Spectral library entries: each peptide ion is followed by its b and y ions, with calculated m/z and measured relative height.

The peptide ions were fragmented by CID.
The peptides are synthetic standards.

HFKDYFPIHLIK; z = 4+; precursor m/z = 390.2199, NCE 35
- m/z 130.602 intensidad 13 "y2++"
- m/z 138.415 intensidad 1 "b3+++"
- m/z 147.113 intensidad 20 "y1"
- m/z 187.144 intensidad 3 "y3++"
- m/z 207.118 intensidad 3 "b3++"
- m/z 231.111 intensidad 1 "b5+++"
- m/z 240.830 intensidad 3 "y6+++"
- m/z 255.674 intensidad 49 "y4++"
- m/z 260.197 intensidad 16 "y2"
- m/z 264.632 intensidad 49 "b4++"
- m/z 280.134 intensidad 2 "b6+++"
- m/z 285.135 intensidad 25 "b2"
- m/z 289.853 intensidad 2 "y7+++"
- m/z 312.216 intensidad 3 "y5++"
- m/z 312.485 intensidad 3 "b7+++"
- m/z 344.208 intensidad 4 "y8+++"
- m/z 346.164 intensidad 21 "b5++"
- m/z 350.180 intensidad 1 "b8+++"
- m/z 360.742 intensidad 100 "y6++"
- m/z 373.281 intensidad 74 "y3"
- m/z 382.550 intensidad 5 "y9+++"
- m/z 395.866 intensidad 13 "b9+++"
- m/z 413.230 intensidad 10 "b3"
- m/z 419.698 intensidad 33 "b6++"
- m/z 425.248 intensidad 4 "y10+++"
- m/z 433.561 intensidad 17 "b10+++"
- m/z 434.276 intensidad 50 "y7++"
- m/z 468.224 intensidad 53 "b7++"
- m/z 471.256 intensidad 9 "b11+++"
- m/z 474.271 intensidad 24 "y11+++"
- m/z 510.340 intensidad 69 "y4"
- m/z 515.808 intensidad 19 "y8++"
- m/z 524.766 intensidad 81 "b8++"
- m/z 528.257 intensidad 6 "b4"
- m/z 573.321 intensidad 7 "y9++"
- m/z 593.296 intensidad 53 "b9++"
- m/z 623.424 intensidad 10 "y5"
- m/z 637.369 intensidad 1 "y10++"
- m/z 649.838 intensidad 25 "b10++"
- m/z 691.320 intensidad 2 "b5"
- m/z 720.477 intensidad 35 "y6"
- m/z 838.388 intensidad 7 "b6"
- m/z 867.545 intensidad 1 "y7"
- m/z 935.441 intensidad 1 "b7"
- m/z 1048.525 intensidad 1 "b8"

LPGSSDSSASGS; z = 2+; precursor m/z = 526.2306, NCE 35
- m/z 163.071 intensidad 10 "y2"
- m/z 211.144 intensidad 1 "b2"
- m/z 250.103 intensidad 19 "y3"
- m/z 268.166 intensidad 3 "b3"
- m/z 321.140 intensidad 5 "y4"
- m/z 355.198 intensidad 2 "b4"
- m/z 408.173 intensidad 6 "y5"
- m/z 442.230 intensidad 4 "b5"
- m/z 495.205 intensidad 20 "y6"
- m/z 557.257 intensidad 5 "b6"
- m/z 610.231 intensidad 3 "y7"
- m/z 644.289 intensidad 14 "b7"
- m/z 697.263 intensidad 5 "y8"
- m/z 731.321 intensidad 14 "b8"
- m/z 784.296 intensidad 12 "y9"
- m/z 802.358 intensidad 100 "b9"
- m/z 841.317 intensidad 1 "y10"
- m/z 889.390 intensidad 97 "b10"
- m/z 938.370 intensidad 1 "y11"
- m/z 946.411 intensidad 55 "b11"

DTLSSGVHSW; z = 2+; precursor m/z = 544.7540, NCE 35
- m/z 205.097 intensidad 4 "y1"
- m/z 217.082 intensidad 16 "b2"
- m/z 292.129 intensidad 8 "y2"
- m/z 293.143 intensidad 1 "y5++"
- m/z 330.166 intensidad 12 "b3"
- m/z 336.659 intensidad 1 "y6++"
- m/z 380.175 intensidad 1 "y7++"
- m/z 399.193 intensidad 10 "b8++"
- m/z 417.198 intensidad 22 "b4"
- m/z 429.188 intensidad 37 "y3"
- m/z 436.717 intensidad 33 "y8++"
- m/z 442.709 intensidad 2 "b9++"
- m/z 487.241 intensidad 5 "y9++"
- m/z 504.230 intensidad 5 "b5"
- m/z 528.257 intensidad 14 "y4"
- m/z 561.251 intensidad 4 "b6"
- m/z 585.278 intensidad 35 "y5"
- m/z 660.320 intensidad 16 "b7"
- m/z 672.310 intensidad 50 "y6"
- m/z 759.342 intensidad 100 "y7"
- m/z 797.379 intensidad 8 "b8"
- m/z 872.426 intensidad 39 "y8"
- m/z 884.411 intensidad 6 "b9"
- m/z 973.474 intensidad 1 "y9"

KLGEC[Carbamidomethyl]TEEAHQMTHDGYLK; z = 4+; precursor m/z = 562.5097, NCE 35
- m/z 212.134 intensidad 1 "y3++"
- m/z 242.186 intensidad 5 "b2"
- m/z 244.794 intensidad 1 "y6+++"
- m/z 260.197 intensidad 1 "y2"
- m/z 294.644 intensidad 3 "b5++"
- m/z 298.158 intensidad 2 "y5++"
- m/z 299.208 intensidad 3 "b3"
- m/z 322.157 intensidad 1 "y8+++"
- m/z 345.168 intensidad 7 "b6++"
- m/z 366.687 intensidad 4 "y6++"
- m/z 385.841 intensidad 3 "b10+++"
- m/z 409.689 intensidad 5 "b7++"
- m/z 410.529 intensidad 14 "y10+++"
- m/z 417.211 intensidad 4 "y7++"
- m/z 423.260 intensidad 4 "y3"
- m/z 428.250 intensidad 6 "b4"
- m/z 434.208 intensidad 29 "y11+++"
- m/z 472.208 intensidad 9 "b12+++"
- m/z 474.211 intensidad 6 "b8++"
- m/z 477.222 intensidad 20 "y12+++"
- m/z 480.282 intensidad 19 "y4"
- m/z 482.731 intensidad 6 "y8++"
- m/z 505.890 intensidad 12 "b13+++"
- m/z 520.237 intensidad 9 "y13+++"
- m/z 546.761 intensidad 26 "y9++"
- m/z 551.577 intensidad 42 "b14+++"
- m/z 553.919 intensidad 100 "y14+++"
- m/z 578.259 intensidad 5 "b10++"
- m/z 588.281 intensidad 5 "b5"
- m/z 589.919 intensidad 13 "b15+++"
- m/z 595.309 intensidad 17 "y5"
- m/z 607.263 intensidad 22 "y15+++"
- m/z 608.926 intensidad 19 "b16+++"
- m/z 615.290 intensidad 14 "y10++"
- m/z 642.288 intensidad 18 "b11++"
- m/z 650.809 intensidad 16 "y11++"
- m/z 663.281 intensidad 36 "b17+++"
- m/z 669.284 intensidad 55 "y17+++"
- m/z 689.329 intensidad 7 "b6"
- m/z 700.975 intensidad 27 "b18+++"
- m/z 706.979 intensidad 86 "y18+++"
- m/z 707.808 intensidad 52 "b12++"
- m/z 715.330 intensidad 35 "y12++"
- m/z 732.367 intensidad 4 "y6"
- m/z 758.332 intensidad 19 "b13++"
- m/z 779.851 intensidad 24 "y13++"
- m/z 818.371 intensidad 6 "b7"
- m/z 830.375 intensidad 20 "y14++"
- m/z 833.415 intensidad 4 "y7"
- m/z 910.391 intensidad 17 "y15++"
- m/z 912.886 intensidad 3 "b16++"
- m/z 947.414 intensidad 8 "b8"
- m/z 964.456 intensidad 6 "y8"
- m/z 974.912 intensidad 4 "y16++"
- m/z 1003.423 intensidad 9 "y17++"
- m/z 1018.451 intensidad 4 "b9"
- m/z 1092.514 intensidad 1 "y9"
- m/z 1283.568 intensidad 1 "b11"

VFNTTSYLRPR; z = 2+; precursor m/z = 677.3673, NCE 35
- m/z 247.144 intensidad 22 "b2"
- m/z 272.172 intensidad 62 "y2"
- m/z 352.714 intensidad 5 "y5++"
- m/z 361.187 intensidad 14 "b3"
- m/z 396.230 intensidad 2 "y6++"
- m/z 428.273 intensidad 28 "y3"
- m/z 446.754 intensidad 36 "y7++"
- m/z 462.235 intensidad 11 "b4"
- m/z 497.277 intensidad 30 "y8++"
- m/z 541.357 intensidad 16 "y4"
- m/z 554.299 intensidad 90 "y9++"
- m/z 563.282 intensidad 24 "b5"
- m/z 590.311 intensidad 8 "b10++"
- m/z 627.833 intensidad 100 "y10++"
- m/z 650.314 intensidad 39 "b6"
- m/z 704.420 intensidad 18 "y5"
- m/z 791.452 intensidad 55 "y6"
- m/z 813.378 intensidad 4 "b7"
- m/z 892.500 intensidad 32 "y7"
- m/z 926.462 intensidad 4 "b8"
- m/z 993.548 intensidad 19 "y8"
- m/z 1082.563 intensidad 74 "b9"
- m/z 1107.591 intensidad 21 "y9"
- m/z 1179.616 intensidad 28 "b10"
- m/z 1254.659 intensidad 1 "y10"

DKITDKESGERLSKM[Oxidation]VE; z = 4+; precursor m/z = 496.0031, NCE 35
- m/z 148.060 intensidad 5 "y1"
- m/z 179.110 intensidad 1 "b3++"
- m/z 234.466 intensidad 1 "b6+++"
- m/z 244.129 intensidad 12 "b2"
- m/z 247.129 intensidad 5 "y2"
- m/z 293.497 intensidad 1 "y7+++"
- m/z 305.149 intensidad 1 "y5++"
- m/z 306.491 intensidad 1 "b8+++"
- m/z 351.195 intensidad 2 "b6++"
- m/z 355.518 intensidad 2 "y9+++"
- m/z 357.213 intensidad 10 "b3"
- m/z 368.512 intensidad 1 "b10+++"
- m/z 394.164 intensidad 5 "y3"
- m/z 415.716 intensidad 11 "b7++"
- m/z 420.546 intensidad 4 "b11+++"
- m/z 427.543 intensidad 3 "y11+++"
- m/z 458.240 intensidad 31 "b12+++"
- m/z 458.261 intensidad 31 "b4"
- m/z 459.232 intensidad 32 "b8++"
- m/z 470.242 intensidad 69 "y12+++"
- m/z 487.251 intensidad 100 "b13+++"
- m/z 504.263 intensidad 3 "y8++"
- m/z 508.584 intensidad 8 "y13+++"
- m/z 522.259 intensidad 5 "y4"
- m/z 529.949 intensidad 6 "b14+++"
- m/z 532.774 intensidad 19 "y9++"
- m/z 542.266 intensidad 52 "y14+++"
- m/z 573.288 intensidad 27 "b5"
- m/z 576.290 intensidad 63 "y10++"
- m/z 578.961 intensidad 4 "b15+++"
- m/z 579.961 intensidad 83 "y15+++"
- m/z 609.291 intensidad 15 "y5"
- m/z 611.984 intensidad 22 "b16+++"
- m/z 622.659 intensidad 9 "y16+++"
- m/z 640.811 intensidad 51 "y11++"
- m/z 701.383 intensidad 11 "b6"
- m/z 704.859 intensidad 3 "y12++"
- m/z 722.375 intensidad 2 "y6"
- m/z 730.373 intensidad 3 "b13++"
- m/z 762.372 intensidad 8 "y13++"
- m/z 794.420 intensidad 10 "b14++"
- m/z 812.896 intensidad 3 "y14++"
- m/z 830.425 intensidad 1 "b7"
- m/z 869.438 intensidad 2 "y15++"
- m/z 878.476 intensidad 1 "y7"
- m/z 917.457 intensidad 1 "b8"
- m/z 917.472 intensidad 1 "b16++"
- m/z 933.485 intensidad 1 "y16++"
- m/z 974.479 intensidad 1 "b9"
- m/z 1064.541 intensidad 1 "y9"

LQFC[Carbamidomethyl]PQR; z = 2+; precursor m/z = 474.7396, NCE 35
- m/z 175.119 intensidad 2 "y1"
- m/z 242.150 intensidad 35 "b2"
- m/z 280.634 intensidad 1 "y4++"
- m/z 303.178 intensidad 1 "y2"
- m/z 354.168 intensidad 2 "y5++"
- m/z 389.218 intensidad 9 "b3"
- m/z 400.230 intensidad 17 "y3"
- m/z 418.198 intensidad 6 "y6++"
- m/z 549.249 intensidad 7 "b4"
- m/z 560.261 intensidad 18 "y4"
- m/z 646.302 intensidad 1 "b5"
- m/z 707.329 intensidad 100 "y5"
- m/z 774.360 intensidad 3 "b6"
- m/z 835.388 intensidad 1 "y6"

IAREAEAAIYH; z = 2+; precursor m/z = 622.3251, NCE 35
- m/z 185.128 intensidad 1 "b2"
- m/z 271.158 intensidad 1 "b5++"
- m/z 287.653 intensidad 1 "y5++"
- m/z 319.140 intensidad 31 "y2"
- m/z 335.680 intensidad 1 "b6++"
- m/z 341.230 intensidad 2 "b3"
- m/z 352.174 intensidad 1 "y6++"
- m/z 371.198 intensidad 1 "b7++"
- m/z 406.717 intensidad 3 "b8++"
- m/z 432.224 intensidad 7 "y3"
- m/z 463.259 intensidad 2 "b9++"
- m/z 470.272 intensidad 2 "b4"
- m/z 503.261 intensidad 5 "y4"
- m/z 530.265 intensidad 2 "y9++"
- m/z 541.309 intensidad 2 "b5"
- m/z 544.790 intensidad 1 "b10++"
- m/z 565.783 intensidad 2 "y10++"
- m/z 574.298 intensidad 9 "y5"
- m/z 670.352 intensidad 13 "b6"
- m/z 703.341 intensidad 1 "y6"
- m/z 741.389 intensidad 8 "b7"
- m/z 774.378 intensidad 1 "y7"
- m/z 812.426 intensidad 29 "b8"
- m/z 903.421 intensidad 2 "y8"
- m/z 925.510 intensidad 85 "b9"
- m/z 1059.522 intensidad 1 "y9"
- m/z 1088.573 intensidad 100 "b10"
- m/z 1130.559 intensidad 1 "y10"